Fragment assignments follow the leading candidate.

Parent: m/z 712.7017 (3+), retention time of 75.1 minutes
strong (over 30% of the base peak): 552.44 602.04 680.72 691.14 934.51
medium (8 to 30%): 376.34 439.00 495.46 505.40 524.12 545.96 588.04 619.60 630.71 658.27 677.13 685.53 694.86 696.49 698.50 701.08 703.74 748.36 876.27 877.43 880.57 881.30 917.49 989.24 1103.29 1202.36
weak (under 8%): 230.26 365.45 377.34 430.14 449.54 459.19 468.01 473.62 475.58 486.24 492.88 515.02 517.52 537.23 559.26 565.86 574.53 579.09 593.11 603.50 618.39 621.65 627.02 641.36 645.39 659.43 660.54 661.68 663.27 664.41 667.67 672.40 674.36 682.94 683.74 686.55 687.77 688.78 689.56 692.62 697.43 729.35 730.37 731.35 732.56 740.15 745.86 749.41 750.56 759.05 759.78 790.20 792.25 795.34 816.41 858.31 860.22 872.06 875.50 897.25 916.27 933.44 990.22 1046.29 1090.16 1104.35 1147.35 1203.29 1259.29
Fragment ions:
ion	m/z
y1	376.34
y1 13C	377.34
b7++	495.46
y2	505.40
b8++	524.12
y8++	545.96
b9++	552.44
b10++	602.04
y10++ or b11++	630.71
b4	658.27
b12++	694.86
b5	729.35
y4	748.36
y4 13C	749.41
b6	876.27
y5	877.43
y6-NH3	917.49
y6	934.51
b7	989.24
b7 13C	990.22
b9	1103.29
b9 13C	1104.35
b10	1202.36
b10 13C	1203.29
Peptide call: (tmt)-EGEIAM(ox)LGGVGEENEK(tmt) 99%
Precursor error: +0.5 ppm
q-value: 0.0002
From protein: Cytokine receptor-like factor 3 (CRLF3, Q8IUI8)
Position in protein: 112-127
Observed mass: 2135.083 Da

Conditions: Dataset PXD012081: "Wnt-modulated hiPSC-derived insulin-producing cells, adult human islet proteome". The sample was taken from Homo sapiens. Sample conditions: run type: fraction series; material: hiPSC-derived pancreatic endocrine cells and adult pancreatic islets (mixed in TMT pool); extract: basic pH reversed-phase peptide fraction. Digestion was done with trypsin. Recorded with CID fragmentation (instrument: Orbitrap Fusion). Fragments were measured at unit resolution, so match them within 0.5 m/z.